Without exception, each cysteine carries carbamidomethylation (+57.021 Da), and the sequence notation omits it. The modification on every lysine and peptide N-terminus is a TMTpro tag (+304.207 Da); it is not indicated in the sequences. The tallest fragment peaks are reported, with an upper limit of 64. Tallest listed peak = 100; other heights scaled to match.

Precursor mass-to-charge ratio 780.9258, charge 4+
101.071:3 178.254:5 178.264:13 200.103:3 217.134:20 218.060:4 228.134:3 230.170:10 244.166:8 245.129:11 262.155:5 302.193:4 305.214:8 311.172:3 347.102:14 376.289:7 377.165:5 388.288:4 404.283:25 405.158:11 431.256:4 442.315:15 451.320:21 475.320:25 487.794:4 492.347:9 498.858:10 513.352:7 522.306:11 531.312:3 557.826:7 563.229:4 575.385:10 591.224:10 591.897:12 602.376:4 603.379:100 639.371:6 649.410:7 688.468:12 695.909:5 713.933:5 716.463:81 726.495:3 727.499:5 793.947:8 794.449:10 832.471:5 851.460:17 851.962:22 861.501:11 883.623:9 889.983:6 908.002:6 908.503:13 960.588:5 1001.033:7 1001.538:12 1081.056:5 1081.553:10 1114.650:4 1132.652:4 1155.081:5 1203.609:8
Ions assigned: 451.320 = y1; 883.623 = y2; 442.315 = y2++; 498.858 = y3++; 591.897 = y4++; 649.410 = y5++; 713.933 = y6++; 793.947 = y7++; 851.460 = y8++; 908.002 = y9++; 1001.033 = y11++; 1081.056 = y12++; 404.283 = b1; 475.320 = b2; 603.379 = b3; 716.463 = b4; 960.588 = b6; 376.289 = a1; 575.385 = a3; 688.468 = a4; 200.103 = int AQ; 217.134 = int PF-CO; 218.060 = int CG; 245.129 = int PF; 347.102 = int CGE; 405.158 = int PFC; 591.224 = int PFCGE; 101.071 = Imm-Q; 305.214 = cleaved tag; 794.449 = y7++ isotope; 851.962 = y8++ isotope; 1001.538 = y11++ isotope; 1081.553 = y12++ isotope
Sequence: VAQIPFCGEIDCEDWIKK
Confidence in the match: 0.99
Not ruled out: none close
Mods: only the fixed ones
Formula: C122[13C]21H225N27[15N]6O39S2
Precursor error: +4.3 ppm
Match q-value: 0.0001
Source protein: Bifunctional glutamate/proline--tRNA ligase (Eprs1, Q8CGC7)
Position in protein: 1442-1459
Observed mass: 3119.674 Da

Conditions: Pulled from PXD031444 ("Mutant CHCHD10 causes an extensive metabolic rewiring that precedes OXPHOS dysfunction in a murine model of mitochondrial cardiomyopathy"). The origin of the sample is Mus musculus. Recorded for this sample: material: heart. The protein sample was treated with trypsin for digestion. The fragmentation method was HCD, and the measurements were made on Orbitrap Fusion Lumos.